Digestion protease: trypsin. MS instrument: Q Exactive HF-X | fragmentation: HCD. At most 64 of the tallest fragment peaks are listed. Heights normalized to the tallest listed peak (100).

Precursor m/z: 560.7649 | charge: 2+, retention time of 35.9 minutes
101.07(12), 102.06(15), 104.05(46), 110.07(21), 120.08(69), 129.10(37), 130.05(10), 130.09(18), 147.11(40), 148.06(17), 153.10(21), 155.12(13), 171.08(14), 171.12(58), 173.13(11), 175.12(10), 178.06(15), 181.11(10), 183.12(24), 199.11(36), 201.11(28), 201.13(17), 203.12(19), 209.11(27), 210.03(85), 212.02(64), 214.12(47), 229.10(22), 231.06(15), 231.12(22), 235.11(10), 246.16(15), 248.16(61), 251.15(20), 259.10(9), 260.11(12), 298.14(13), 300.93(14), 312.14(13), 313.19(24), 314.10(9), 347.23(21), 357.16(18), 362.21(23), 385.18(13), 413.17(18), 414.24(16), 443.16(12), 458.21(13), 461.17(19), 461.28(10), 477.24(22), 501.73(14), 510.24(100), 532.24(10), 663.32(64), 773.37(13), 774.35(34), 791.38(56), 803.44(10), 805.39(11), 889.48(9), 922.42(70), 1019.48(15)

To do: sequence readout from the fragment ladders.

Neutral precursor mass: 1119.515 Da, from m/z 560.7649 at charge 2+.

y ladder from the C-terminus, baseline water + proton = 19.018:
y1 147.11: +128.09 = K
y2 248.16: +101.05 = T
y3 362.21: +114.05 = N
y4 477.24: +115.03 = D
y5 663.32: +186.08 = W
y6 791.38: +128.06 = Q
y7 922.42: +131.04 = M
y8 1019.48: +97.06 = P
Interval from the last y ion to the full peptide (MH+): 101.04 = T

b ions, from the N-terminus, starting at a proton (1.007):
b2 199.11: +198.10 = tentatively P + T, order unknown
b4 458.21: +259.10 = tentatively C + R, or M + Q, order unknown

Record: peptide TPMQWDNTK, matched; mass 1119.502 Da, calculated.

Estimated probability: 0.99
Fragment ions: 147.11 = y1; 248.16 = y2; 362.21 = y3; 477.24 = y4; 663.32 = y5; 791.38 = y6; 922.42 = y7; 1019.48 = y8; 510.24 = y8^2; 199.11 = b2; 458.21 = b4; 129.10 = y1-H2O; 130.09 = y1-NH3; 773.37 = y6-H2O; 774.35 = y6-NH3; 501.73 = y8-NH3^2; 312.14 = b3-H2O; 171.12 = a2; 201.11 = internal PM-CO; 229.10 = internal PM; 260.11 = internal MQ; 357.16 = internal PMQ; 101.07 = Imm-Q; 104.05 = Imm-M